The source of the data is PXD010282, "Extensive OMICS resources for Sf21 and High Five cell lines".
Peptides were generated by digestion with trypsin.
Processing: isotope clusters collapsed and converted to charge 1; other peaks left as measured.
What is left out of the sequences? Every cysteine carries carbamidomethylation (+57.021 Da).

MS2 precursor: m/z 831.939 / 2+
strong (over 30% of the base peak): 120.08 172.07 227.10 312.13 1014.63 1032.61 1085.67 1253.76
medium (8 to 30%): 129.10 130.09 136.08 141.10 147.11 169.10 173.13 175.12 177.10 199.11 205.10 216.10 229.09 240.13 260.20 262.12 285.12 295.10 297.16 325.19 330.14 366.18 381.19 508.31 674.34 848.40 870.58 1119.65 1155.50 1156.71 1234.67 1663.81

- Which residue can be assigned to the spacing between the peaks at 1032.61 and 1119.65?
  Observed difference: 87.04. Matching residue: serine (S). Residue mass: 87.03.

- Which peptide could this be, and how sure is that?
  NGGTVDSPLNTVTFLK - firm, 99%

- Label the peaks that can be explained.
  - 120.08: imm. F
- 129.10: y1-18
- 130.09: y1-17
- 147.11: y1
- 172.07: b2
- 216.10: internal-GGT
- 229.09: b3
- 260.20: y2
- 312.13: b4-18
- 325.19: internal-PLN
- 330.14: b4
- 508.31: y4
- 1032.61: y9
- 1119.65: y10
- 1234.67: y11

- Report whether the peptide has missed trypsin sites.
  No site was missed.